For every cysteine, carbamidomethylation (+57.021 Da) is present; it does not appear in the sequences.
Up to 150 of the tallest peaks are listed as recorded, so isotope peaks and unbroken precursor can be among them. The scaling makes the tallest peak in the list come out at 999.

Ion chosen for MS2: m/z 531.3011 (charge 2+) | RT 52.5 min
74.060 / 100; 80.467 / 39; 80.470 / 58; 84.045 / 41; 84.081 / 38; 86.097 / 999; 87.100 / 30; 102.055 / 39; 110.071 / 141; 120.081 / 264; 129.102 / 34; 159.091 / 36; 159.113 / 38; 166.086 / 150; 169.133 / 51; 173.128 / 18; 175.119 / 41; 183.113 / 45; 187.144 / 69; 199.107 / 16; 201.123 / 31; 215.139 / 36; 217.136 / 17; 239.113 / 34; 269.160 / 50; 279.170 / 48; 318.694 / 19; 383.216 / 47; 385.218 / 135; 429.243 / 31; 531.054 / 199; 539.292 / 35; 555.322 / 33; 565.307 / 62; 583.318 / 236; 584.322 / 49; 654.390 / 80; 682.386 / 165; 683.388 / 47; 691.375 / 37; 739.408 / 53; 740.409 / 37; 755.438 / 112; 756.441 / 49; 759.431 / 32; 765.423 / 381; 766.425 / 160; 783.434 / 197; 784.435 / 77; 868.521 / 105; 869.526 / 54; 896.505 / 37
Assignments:
- T immonium, 74.060
- E-H2O immonium, 84.045
- L/I immonium, 86.097
- L/I immonium+i, 87.100
- E immonium, 102.055
- F immonium, 120.081
- y1, 166.086
- internal-TV-CO, 173.128
- internal-TV-H2O, 183.113
- internal-TI-CO, 187.144
- internal-PT, 199.107
- internal-TV, 201.123
- internal-TI, 215.139
- y2, 279.170
- b7-H2O^2, 383.216
- b3, 385.218
- a5, 555.322
- b5-H2O, 565.307
- b5, 583.318
- b5+i, 584.322
- a6, 654.390
- b6, 682.386
- b6+i, 683.388
- a7, 755.438
- a7+i, 756.441
- b7-H2O, 765.423
- b7-H2O+i, 766.425
- b7, 783.434
- b7+i, 784.435
Possible sequences:
- RVEPTVTIF - 99%
Mods: none; Monoisotopic mass: 1060.5917 Da; Error: -3.8 ppm; Explained intensity: 75%; Taxon: Bos taurus; Peptide ends: one end was not made by the enzyme

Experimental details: In terms of species, the sample is from Bos taurus. Experimental condition: strain: TBL20 (BL20 infected with Theileria annulata Hissar); material: extracellular vesicles from culture supernatant; treatment: Theileria annulata infection; time: 12 hours conditioning; medium: RPMI with 20% EV-depleted fetal calf serum; extract: ultracentrifugation EV pellet, tryptic digest. Digested with trypsin. Instrument: Q Exactive.